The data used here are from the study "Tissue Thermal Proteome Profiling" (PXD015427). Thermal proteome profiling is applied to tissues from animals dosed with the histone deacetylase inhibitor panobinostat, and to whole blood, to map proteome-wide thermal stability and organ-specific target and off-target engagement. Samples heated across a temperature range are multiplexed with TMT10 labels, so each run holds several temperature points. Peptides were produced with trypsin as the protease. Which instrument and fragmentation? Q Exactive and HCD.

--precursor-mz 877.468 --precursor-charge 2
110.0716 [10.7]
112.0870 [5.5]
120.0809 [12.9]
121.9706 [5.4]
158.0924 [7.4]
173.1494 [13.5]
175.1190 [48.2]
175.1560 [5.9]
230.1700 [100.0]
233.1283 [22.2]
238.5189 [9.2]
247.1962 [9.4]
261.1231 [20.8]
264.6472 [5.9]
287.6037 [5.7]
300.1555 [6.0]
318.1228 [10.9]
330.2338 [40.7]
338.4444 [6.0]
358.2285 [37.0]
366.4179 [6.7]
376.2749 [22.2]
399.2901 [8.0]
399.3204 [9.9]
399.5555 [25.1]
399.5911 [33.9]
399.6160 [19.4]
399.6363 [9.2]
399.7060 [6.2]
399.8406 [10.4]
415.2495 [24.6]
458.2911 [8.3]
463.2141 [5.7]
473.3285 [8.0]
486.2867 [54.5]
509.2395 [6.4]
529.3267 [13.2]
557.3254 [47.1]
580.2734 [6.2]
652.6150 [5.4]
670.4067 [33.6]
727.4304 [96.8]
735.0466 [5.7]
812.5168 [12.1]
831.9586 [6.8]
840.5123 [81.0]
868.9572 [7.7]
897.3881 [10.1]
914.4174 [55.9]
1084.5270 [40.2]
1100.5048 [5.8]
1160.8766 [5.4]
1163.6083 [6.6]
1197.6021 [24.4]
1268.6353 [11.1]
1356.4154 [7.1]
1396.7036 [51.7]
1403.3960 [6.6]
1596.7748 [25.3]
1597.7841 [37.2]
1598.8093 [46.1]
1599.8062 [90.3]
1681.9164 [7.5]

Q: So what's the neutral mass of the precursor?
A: Subtract 1.00728 from the m/z and multiply the result by 2: 1752.921 Da.

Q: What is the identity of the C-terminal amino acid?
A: R, that is, arginine.

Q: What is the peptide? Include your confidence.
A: (tmt)-QGAALGIPYFTAC(cam)R (confidence 99%)

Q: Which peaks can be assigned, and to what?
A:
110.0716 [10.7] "n/a"
112.0870 [5.5] "imm R-NH3"
120.0809 [12.9] "imm F"
121.9706 [5.4] "n/a"
158.0924 [7.4] "y1-NH3"
173.1494 [13.5] "n/a"
175.1190 [48.2] "y1"
175.1560 [5.9] "n/a"
230.1700 [100.0] "cleaved tag"
233.1283 [22.2] "int. PY-CO"
238.5189 [9.2] "n/a"
247.1962 [9.4] "n/a"
261.1231 [20.8] "int. PY"
264.6472 [5.9] "n/a"
287.6037 [5.7] "n/a"
300.1555 [6.0] "n/a"
318.1228 [10.9] "y2-NH3"
330.2338 [40.7] "a1"
338.4444 [6.0] "n/a"
358.2285 [37.0] "b1"
366.4179 [6.7] "n/a"
376.2749 [22.2] "n/a"
399.2901 [8.0] "n/a"
399.3204 [9.9] "n/a"
399.5555 [25.1] "n/a"
399.5911 [33.9] "n/a"
399.6160 [19.4] "n/a"
399.6363 [9.2] "n/a"
399.7060 [6.2] "n/a"
399.8406 [10.4] "n/a"
415.2495 [24.6] "b2"
458.2911 [8.3] "a3"
463.2141 [5.7] "n/a"
473.3285 [8.0] "n/a"
486.2867 [54.5] "b3"
509.2395 [6.4] "int. PYFT"
529.3267 [13.2] "a4"
557.3254 [47.1] "b4"
580.2734 [6.2] "int. PYFTA"
652.6150 [5.4] "n/a"
670.4067 [33.6] "b5"
727.4304 [96.8] "b6"
735.0466 [5.7] "n/a"
812.5168 [12.1] "a7"
831.9586 [6.8] "n/a"
840.5123 [81.0] "b7"
868.9572 [7.7] "p-NH3++"
897.3881 [10.1] "y7-NH3"
914.4174 [55.9] "y7"
1084.5270 [40.2] "y9"
1100.5048 [5.8] "n/a"
1160.8766 [5.4] "n/a"
1163.6083 [6.6] "n/a"
1197.6021 [24.4] "y10"
1268.6353 [11.1] "y11"
1356.4154 [7.1] "n/a"
1396.7036 [51.7] "y13"
1403.3960 [6.6] "n/a"
1596.7748 [25.3] "n/a"
1597.7841 [37.2] "n/a"
1598.8093 [46.1] "n/a"
1599.8062 [90.3] "n/a"
1681.9164 [7.5] "n/a"

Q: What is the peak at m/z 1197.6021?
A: m/z 1197.6021, ion y10, the last 10 residues (LGIPYFTACR), charge 1+.

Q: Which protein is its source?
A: Quinone oxidoreductase (Cryz, Q6AYT0), residues 125 to 138.

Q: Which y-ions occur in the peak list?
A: y1, y7, y9, y10, y11 and y13.

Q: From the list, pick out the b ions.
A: b1, b2, b3, b4, b5, b6 and b7.